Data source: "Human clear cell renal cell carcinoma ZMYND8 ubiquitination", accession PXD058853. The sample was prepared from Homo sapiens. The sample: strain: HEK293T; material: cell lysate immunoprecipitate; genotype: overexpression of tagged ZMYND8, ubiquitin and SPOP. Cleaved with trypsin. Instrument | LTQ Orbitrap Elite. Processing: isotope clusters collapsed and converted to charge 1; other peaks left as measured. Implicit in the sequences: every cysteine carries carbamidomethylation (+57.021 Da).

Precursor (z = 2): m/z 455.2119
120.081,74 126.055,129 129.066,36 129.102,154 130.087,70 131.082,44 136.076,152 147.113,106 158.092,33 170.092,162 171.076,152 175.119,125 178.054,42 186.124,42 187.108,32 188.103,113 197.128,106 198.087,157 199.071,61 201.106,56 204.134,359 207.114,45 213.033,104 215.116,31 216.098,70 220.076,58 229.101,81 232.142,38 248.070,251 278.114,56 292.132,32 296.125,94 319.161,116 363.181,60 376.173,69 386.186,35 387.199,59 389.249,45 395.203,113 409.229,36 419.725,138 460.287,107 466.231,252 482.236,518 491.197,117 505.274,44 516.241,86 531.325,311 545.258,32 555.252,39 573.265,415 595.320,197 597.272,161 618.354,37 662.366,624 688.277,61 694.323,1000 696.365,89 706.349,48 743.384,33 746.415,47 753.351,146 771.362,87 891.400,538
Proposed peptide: QSPMFDGK
Assignment confidence: 0.99
Runners-up: none in contention
Modifications: none
Precursor mass error: +3.3 ppm
Source protein: Poly [ADP-ribose] polymerase 1 (PARP1, P09874)
Protein positions: 40-47
Organism: Homo sapiens
Termini: one end was not made by the enzyme
Order taken from the database: Q1-S2
Labelled peaks:
120.08  imm F
129.10  y1-H2O+
130.09  y1-NH3+
147.11  y1+
186.12  y2-H2O+
187.11  y2-NH3+
188.10  a2+
198.09  b2-H2O+
199.07  b2-NH3+
204.13  y2+
216.10  b2+
296.13  b3-NH3+
319.16  y3+
466.23  y4+
491.20  int. PMFD
597.27  y5+
688.28  b6-H2O+
694.32  y6+